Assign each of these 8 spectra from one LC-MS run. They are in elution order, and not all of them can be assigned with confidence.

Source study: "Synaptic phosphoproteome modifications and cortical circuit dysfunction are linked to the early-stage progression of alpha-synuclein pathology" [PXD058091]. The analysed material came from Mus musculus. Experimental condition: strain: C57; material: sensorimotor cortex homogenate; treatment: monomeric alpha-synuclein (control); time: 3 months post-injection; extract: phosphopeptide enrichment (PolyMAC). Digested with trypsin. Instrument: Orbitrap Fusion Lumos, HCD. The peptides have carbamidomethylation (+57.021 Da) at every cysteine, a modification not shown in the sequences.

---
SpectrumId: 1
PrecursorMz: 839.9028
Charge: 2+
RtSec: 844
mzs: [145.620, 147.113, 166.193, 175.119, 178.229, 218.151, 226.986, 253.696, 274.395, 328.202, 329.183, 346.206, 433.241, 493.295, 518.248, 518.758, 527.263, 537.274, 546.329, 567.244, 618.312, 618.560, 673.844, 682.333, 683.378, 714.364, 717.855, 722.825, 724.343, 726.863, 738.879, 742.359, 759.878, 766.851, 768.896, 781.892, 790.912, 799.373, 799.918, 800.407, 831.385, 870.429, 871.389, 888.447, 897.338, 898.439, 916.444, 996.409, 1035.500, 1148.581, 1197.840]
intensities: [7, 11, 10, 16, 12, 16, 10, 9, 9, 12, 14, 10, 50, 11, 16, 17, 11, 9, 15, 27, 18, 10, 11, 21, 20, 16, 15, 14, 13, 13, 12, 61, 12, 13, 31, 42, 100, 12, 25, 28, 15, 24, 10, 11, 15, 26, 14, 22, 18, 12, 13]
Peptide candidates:
#1 RTS(ph)TQENVHLSQAK, 40%
#2 RTST(ph)QENVHLSQAK, 30%
#3 RT(ph)STQENVHLSQAK, 25%
The peaks do not settle the modification site.
Peak assignments for the first candidate:
y1+: 147.113
y2+: 218.151
y3+: 346.206
y4+: 433.241
y5+: 546.329
y6+: 683.378
b7+: 897.338
b8+: 996.409
b9++: 567.244
b13++: 766.851
y3-NH3+: 329.183
b7-H3PO4+: 799.373
b8-H3PO4+: 898.439
b9-H3PO4+: 1035.500
b9-H3PO4++: 518.248
b10-H3PO4+: 1148.581
b11-H3PO4++: 618.312
b12-H3PO4++: 682.333
b12-NH3++: 722.825
b13-H3PO4++: 717.855
prec-H3PO4++: 790.912
prec-NH3++: 831.385

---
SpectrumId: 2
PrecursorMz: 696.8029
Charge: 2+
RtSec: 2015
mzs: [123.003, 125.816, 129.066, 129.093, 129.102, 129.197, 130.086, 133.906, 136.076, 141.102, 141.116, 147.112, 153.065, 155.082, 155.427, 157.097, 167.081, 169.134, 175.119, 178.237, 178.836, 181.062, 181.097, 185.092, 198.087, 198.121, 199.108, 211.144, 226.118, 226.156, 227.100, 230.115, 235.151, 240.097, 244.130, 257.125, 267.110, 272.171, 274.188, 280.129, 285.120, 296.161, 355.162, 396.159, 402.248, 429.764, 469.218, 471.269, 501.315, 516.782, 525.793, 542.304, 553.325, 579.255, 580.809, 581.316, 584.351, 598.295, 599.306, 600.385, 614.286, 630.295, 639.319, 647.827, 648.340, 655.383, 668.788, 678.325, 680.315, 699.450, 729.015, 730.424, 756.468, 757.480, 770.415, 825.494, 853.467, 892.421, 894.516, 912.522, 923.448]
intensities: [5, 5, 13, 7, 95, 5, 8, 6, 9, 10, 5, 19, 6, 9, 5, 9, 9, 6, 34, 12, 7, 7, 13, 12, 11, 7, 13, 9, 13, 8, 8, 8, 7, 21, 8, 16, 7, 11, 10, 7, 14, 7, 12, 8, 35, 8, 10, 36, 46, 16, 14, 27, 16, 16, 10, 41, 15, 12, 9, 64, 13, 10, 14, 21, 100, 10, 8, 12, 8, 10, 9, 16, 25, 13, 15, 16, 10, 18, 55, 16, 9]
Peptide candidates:
#1 GAS(ph)SSS(ph)GVVVQVR, 60%
#2 GASS(ph)SS(ph)GVVVQVR, 25%
#3 GAS(ph)SS(ph)SGVVVQVR, 5%
The peaks do not settle the modification site.
Peak assignments for the first candidate:
y1+: 175.119
y2+: 274.188
y3+: 402.248
y4+: 501.315
y5+: 600.385
y6+: 699.450
y7+: 756.468
b2+: 129.066
y8-H3PO4+: 825.494
y9-H3PO4+: 912.522
b3-H3PO4+: 198.087
b4-H3PO4+: 285.120

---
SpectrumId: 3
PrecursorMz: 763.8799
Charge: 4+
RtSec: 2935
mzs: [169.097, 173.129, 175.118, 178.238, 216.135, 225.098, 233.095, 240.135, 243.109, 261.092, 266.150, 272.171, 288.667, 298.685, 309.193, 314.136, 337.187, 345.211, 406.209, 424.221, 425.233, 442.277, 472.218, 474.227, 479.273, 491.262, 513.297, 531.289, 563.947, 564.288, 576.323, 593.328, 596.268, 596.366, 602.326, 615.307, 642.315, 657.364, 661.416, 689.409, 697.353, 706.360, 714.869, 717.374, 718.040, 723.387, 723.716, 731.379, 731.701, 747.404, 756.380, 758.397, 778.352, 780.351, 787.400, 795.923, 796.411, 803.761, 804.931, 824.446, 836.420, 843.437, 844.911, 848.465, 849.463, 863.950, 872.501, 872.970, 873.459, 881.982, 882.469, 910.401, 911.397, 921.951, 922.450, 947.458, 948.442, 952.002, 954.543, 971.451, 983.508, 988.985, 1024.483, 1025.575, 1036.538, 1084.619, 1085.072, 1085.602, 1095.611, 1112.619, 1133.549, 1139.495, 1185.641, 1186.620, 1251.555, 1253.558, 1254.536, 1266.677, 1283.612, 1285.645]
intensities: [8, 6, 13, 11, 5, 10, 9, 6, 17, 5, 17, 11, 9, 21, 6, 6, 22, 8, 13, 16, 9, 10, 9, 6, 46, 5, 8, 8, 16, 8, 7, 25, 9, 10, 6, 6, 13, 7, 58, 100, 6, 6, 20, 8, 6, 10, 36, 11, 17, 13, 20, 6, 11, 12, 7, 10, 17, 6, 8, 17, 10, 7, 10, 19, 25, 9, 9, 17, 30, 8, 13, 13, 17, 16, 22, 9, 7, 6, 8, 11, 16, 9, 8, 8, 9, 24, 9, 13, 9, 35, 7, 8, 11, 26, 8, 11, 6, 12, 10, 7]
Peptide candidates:
#1 RAPPGPLPPAASPGPPAAS(ph)PPAAPSS(ph)PRAPR, 75%
#2 RAPPGPLPPAASPGPPAAS(ph)PPAAPS(ph)SPRAPR, 10%
The peaks do not settle the modification site.
Peak assignments for the first candidate:
y1+: 175.118
y2+: 272.171
y5+: 596.366
y5++: 298.685
y8+: 947.458
y8++: 474.227
y12+: 1283.612
y12++: 642.315
y17+++: 596.268
b5+: 479.273
b6+: 576.323
b6++: 288.667
b7+: 689.409
b7++: 345.211
b10+: 954.543
b11+: 1025.575
b11++: 513.297
b12+: 1112.619
b14+: 1266.677
y8-H3PO4+: 849.463
y8-H3PO4++: 425.233
y12-H3PO4+: 1185.641
y12-H3PO4++: 593.328
y17-H3PO4++: 844.911
y19-H3PO4++: 921.951
y24-H3PO4++: 1133.549
b12-NH3+: 1095.611
a7+: 661.416
a12+: 1084.619
PAA internal: 240.135
APP internal: 266.150
PPAA internal: 337.187
PPAAS internal: 424.221
PGPPAA internal: 491.262
y19-H3PO4++ 13C: 922.450

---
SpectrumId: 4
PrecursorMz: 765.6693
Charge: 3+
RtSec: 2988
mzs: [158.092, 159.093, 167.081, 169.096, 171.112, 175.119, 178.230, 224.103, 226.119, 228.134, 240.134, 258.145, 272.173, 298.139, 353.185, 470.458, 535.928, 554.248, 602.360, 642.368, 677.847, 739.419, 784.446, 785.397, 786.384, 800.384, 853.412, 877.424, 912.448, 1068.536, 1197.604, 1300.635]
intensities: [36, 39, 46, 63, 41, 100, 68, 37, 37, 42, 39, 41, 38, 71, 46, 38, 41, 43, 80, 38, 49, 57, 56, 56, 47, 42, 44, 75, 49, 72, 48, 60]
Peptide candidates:
#1 (pyro)-QSVM(ox)NS(ph)PTATMNNTHSNILR, 85%
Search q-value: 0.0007; Residues whose order the peaks leave open: Q1-V3, M4-S6, P7-A9, T10-T14, S16-L19
Peak assignments:
y1+: 175.119
y5+: 602.360
y6+: 739.419
y11+: 1300.635
y14++: 785.397
b3+: 298.139
y1-NH3+: 158.092

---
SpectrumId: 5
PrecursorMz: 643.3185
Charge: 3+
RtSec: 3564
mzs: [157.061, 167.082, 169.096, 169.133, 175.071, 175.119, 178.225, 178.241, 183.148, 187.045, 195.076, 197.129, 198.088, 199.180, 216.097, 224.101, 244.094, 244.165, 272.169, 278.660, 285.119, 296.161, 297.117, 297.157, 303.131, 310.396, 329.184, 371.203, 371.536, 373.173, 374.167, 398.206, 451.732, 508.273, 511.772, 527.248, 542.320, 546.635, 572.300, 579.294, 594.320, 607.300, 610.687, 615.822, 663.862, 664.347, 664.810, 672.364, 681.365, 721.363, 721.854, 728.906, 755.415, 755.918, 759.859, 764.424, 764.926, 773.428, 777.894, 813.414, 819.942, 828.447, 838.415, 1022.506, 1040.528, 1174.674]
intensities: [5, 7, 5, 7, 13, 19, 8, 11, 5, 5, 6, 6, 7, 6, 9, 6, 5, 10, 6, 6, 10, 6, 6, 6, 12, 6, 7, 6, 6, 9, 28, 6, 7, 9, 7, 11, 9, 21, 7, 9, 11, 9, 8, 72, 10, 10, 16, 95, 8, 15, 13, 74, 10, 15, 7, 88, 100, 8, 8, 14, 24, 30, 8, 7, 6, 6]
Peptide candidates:
#1 SSQALLSQLYQS(ph)PNRR, 99%
Residues whose order the peaks leave open: S7-S12, P13-R15
Peak assignments:
y1+: 175.119
y4+: 542.320
y10++: 664.810
y12++: 777.894
y13++: 813.414
b2+: 175.071
b3+: 303.131
b4+: 374.167
y7-H3PO4++: 451.732
y8-H3PO4++: 508.273
y9-H3PO4++: 572.300
y10-H3PO4++: 615.822
y11-H3PO4++: 672.364
y12-H3PO4++: 728.906
y13-H3PO4++: 764.424
y14-H3PO4++: 828.447
b2-H2O+: 157.061
b3-H2O+: 285.119
SQ-H2O internal: 198.088
SQ internal: 216.097
LSQ internal: 329.184
y13-H3PO4++ 13C: 764.926

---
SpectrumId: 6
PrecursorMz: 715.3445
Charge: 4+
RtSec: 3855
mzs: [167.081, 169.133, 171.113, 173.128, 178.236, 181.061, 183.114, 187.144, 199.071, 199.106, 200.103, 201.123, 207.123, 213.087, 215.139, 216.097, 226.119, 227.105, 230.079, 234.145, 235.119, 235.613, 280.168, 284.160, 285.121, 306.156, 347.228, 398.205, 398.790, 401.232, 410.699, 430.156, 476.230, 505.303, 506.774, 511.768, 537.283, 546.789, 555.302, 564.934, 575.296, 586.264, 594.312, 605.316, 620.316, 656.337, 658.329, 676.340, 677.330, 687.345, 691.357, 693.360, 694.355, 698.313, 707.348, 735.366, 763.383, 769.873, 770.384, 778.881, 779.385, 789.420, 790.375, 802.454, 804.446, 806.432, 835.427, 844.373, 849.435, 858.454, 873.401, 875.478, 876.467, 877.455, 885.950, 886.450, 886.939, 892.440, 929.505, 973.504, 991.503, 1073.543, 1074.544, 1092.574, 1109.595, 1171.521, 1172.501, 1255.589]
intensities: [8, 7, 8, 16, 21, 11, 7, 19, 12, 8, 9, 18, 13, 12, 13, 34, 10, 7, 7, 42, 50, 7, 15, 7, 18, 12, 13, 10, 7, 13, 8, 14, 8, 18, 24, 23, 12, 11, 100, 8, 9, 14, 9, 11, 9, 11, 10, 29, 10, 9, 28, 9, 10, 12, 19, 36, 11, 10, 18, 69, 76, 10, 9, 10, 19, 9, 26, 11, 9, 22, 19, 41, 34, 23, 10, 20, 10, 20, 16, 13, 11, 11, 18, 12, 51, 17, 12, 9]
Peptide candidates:
#1 SQS(ph)LPHSATVTLSGTSDPHALADSALSK, 60%
#2 SQSLPHS(ph)ATVTLSGTSDPHALADSALSK, 20%
#3 SQSLPHSAT(ph)VTLSGTSDPHALADSALSK, 15%
The peaks do not settle the modification site.
Peak assignments for the first candidate:
y2+: 234.145
y3+: 347.228
y5+: 505.303
y6+: 620.316
y7+: 691.357
y8+: 804.446
y9+: 875.478
y10++: 506.774
y11+: 1109.595
y11++: 555.302
y13++: 656.337
y15++: 735.366
y16++: 778.881
y17++: 835.427
y18++: 885.950
b2+: 216.097
y4-NH3+: 401.232
y4-NH3++: 201.123
y9-NH3+: 858.454
y11-NH3+: 1092.574
y11-NH3++: 546.789
y16-H2O++: 769.873
b2-NH3+: 199.071
b3-H3PO4+: 285.121
b4-H3PO4+: 398.205
b8-H3PO4+: 790.375
b11-H2O+: 1171.521
b11-NH3+: 1172.501
b11-H2O++: 586.264
TL-CO internal: 187.144
PH-CO internal: 207.123
DP internal: 213.087
TL internal: 215.139
PH internal: 235.119
PHA internal: 306.156
y16++ 13C: 779.385
y18++ 13C: 886.450

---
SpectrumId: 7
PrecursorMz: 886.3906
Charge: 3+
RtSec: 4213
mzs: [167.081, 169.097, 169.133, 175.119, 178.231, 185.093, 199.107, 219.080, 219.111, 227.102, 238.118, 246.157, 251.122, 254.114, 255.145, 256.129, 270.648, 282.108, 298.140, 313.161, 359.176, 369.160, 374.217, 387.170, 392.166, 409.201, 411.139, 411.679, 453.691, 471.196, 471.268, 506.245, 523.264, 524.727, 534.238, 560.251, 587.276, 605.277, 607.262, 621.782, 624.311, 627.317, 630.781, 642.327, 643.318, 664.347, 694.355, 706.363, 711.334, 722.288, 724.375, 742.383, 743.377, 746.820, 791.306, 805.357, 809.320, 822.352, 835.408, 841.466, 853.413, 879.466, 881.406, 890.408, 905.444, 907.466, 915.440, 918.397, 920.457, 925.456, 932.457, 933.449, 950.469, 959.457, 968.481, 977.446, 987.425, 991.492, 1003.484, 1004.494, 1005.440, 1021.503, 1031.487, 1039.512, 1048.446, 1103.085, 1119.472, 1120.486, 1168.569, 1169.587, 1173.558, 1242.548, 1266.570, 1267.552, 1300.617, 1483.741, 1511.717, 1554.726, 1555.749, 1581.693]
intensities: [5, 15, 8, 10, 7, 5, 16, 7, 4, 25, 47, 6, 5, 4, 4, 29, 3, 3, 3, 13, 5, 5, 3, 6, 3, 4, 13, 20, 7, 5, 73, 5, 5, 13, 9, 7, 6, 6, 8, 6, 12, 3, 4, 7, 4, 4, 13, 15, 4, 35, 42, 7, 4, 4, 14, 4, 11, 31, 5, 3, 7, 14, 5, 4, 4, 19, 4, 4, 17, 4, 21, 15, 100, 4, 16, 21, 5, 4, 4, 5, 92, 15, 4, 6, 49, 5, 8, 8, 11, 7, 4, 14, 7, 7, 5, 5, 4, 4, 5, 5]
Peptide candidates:
#1 SRS(ph)PVDSPVPASMFAPEPSS(ph)PGAAR, 80%
#2 SRS(ph)PVDSPVPASMFAPEPS(ph)SPGAAR, 10%
#3 S(ph)RSPVDSPVPASMFAPEPSS(ph)PGAAR, 5%
The peaks do not settle the modification site.
Peak assignments for the first candidate:
y1+: 175.119
y2+: 246.157
y4+: 374.217
y5+: 471.268
y8+: 822.352
y8++: 411.679
y10+: 1048.446
y10++: 524.727
y11+: 1119.472
y11++: 560.251
b3+: 411.139
b5+: 607.262
b6+: 722.288
b7+: 809.320
b8++: 453.691
b9+: 1005.440
b11++: 587.276
b12++: 630.781
b15++: 805.357
b17++: 918.397
y6-H3PO4++: 270.648
y7-H3PO4+: 627.317
y8-H3PO4+: 724.375
y9-H3PO4+: 853.413
y10-H3PO4+: 950.469
y11-H3PO4+: 1021.503
y12-H3PO4+: 1168.569
y16-H3PO4+: 1554.726
b3-H3PO4+: 313.161
b5-H3PO4++: 255.145
b6-H3PO4+: 624.311
b7-H2O+: 791.306
b9-H3PO4+: 907.466
b9-H2O+: 987.425
b12-H2O+: 1242.548
b12-H2O++: 621.782
b15-H3PO4+: 1511.717
a9+: 977.446
SP-H2O internal: 167.081
PA internal: 169.097
SP internal: 185.093
PE-CO internal: 199.107
SM internal: 219.080
FA internal: 219.111
PE internal: 227.102
PAS-H2O internal: 238.118
PAS internal: 256.129
APE internal: 298.140
PASM internal: 387.170
PASMF internal: 534.238
PASMFA internal: 605.277

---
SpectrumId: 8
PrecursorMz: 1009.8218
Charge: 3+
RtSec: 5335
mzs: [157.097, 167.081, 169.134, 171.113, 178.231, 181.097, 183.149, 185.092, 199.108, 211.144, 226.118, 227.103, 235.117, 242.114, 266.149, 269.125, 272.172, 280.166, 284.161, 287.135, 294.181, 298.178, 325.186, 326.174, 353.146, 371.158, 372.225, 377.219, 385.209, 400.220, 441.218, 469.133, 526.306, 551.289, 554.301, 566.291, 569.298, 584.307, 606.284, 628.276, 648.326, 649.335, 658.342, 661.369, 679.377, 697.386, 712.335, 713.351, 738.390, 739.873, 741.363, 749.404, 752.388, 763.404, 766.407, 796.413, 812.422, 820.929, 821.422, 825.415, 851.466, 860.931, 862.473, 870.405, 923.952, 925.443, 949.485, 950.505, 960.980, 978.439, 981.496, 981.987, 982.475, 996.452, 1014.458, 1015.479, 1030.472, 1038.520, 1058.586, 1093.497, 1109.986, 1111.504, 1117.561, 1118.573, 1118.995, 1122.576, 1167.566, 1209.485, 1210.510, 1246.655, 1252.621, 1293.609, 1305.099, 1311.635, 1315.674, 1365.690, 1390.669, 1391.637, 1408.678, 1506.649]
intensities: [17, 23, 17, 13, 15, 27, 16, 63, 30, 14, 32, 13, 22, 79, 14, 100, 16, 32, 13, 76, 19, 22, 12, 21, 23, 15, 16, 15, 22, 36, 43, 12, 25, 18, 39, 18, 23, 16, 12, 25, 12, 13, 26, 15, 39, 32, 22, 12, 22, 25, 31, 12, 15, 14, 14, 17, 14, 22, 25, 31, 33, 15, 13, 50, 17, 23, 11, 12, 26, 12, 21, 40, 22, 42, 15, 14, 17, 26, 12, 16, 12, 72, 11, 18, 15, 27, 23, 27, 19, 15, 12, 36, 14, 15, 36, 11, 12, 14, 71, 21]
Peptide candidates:
#1 GTQLPTVSPSPPVM(ox)IPTVPHTEYIEGS(ph)P, 90%
Residues whose order the peaks leave open: G1-Q3, P5-V7, S8-S10, P11-I15, P16-V18, P19-I24, E25-P28
Peak assignments:
y4+: 469.133
y10+: 1209.485
y13+: 1506.649
y18++: 1030.472
b3+: 287.135
b4+: 400.220
b7+: 697.386
y2-H3PO4+: 185.092
y3-H3PO4+: 242.114
y4-H3PO4+: 371.158
y9-H3PO4+: 1014.458
y10-H3PO4+: 1111.504
y13-H3PO4+: 1408.678
y18-H3PO4++: 981.496
b3-H2O+: 269.125
b7-H2O+: 679.377
b8-H2O+: 766.407
a4+: 372.225
VSP-H2O internal: 266.149
PTV-H2O internal: 280.166
VSP internal: 284.161
PPV internal: 294.181
PTV internal: 298.178
PTVS internal: 385.209
PPVM(ox) internal: 441.218
PPVM(ox)I internal: 554.301
PHTEY internal: 628.276